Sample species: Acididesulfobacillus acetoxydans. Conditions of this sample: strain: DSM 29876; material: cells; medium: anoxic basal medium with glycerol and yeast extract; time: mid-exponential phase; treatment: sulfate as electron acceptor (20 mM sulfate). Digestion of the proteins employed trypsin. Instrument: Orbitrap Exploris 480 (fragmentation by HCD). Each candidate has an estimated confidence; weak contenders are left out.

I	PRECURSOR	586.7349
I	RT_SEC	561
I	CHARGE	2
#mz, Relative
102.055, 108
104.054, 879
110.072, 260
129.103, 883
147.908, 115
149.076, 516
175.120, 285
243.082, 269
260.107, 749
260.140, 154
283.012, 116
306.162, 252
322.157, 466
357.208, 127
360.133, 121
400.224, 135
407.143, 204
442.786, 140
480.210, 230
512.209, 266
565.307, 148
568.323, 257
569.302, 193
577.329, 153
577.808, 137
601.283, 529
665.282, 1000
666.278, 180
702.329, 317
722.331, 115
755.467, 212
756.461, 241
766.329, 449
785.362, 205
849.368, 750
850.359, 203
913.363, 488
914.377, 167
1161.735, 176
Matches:
#1 MQM[Oxidation]TPMDM[Oxidation]R: 65%
#2 MQM[Oxidation]TPM[Oxidation]DMR: 30%
Positional isomers that this scan does not fully resolve.
Source protein: DivIVA family (DEACI_0171, A0A8S0X6X7)
Position in protein: 1-9
Precursor neutral mass: 1171.455 Da
Peak labels, assuming the first:
175.12: y1
322.16: y2
665.28: y5
766.33: y6
913.36: y7
260.11: b2
407.14: b3
601.28: y5-CH4SO
702.33: y6-CH4SO
849.37: y7-CH4SO
512.21: y8-H2O 2+
243.08: b2-NH3
104.05: immonium M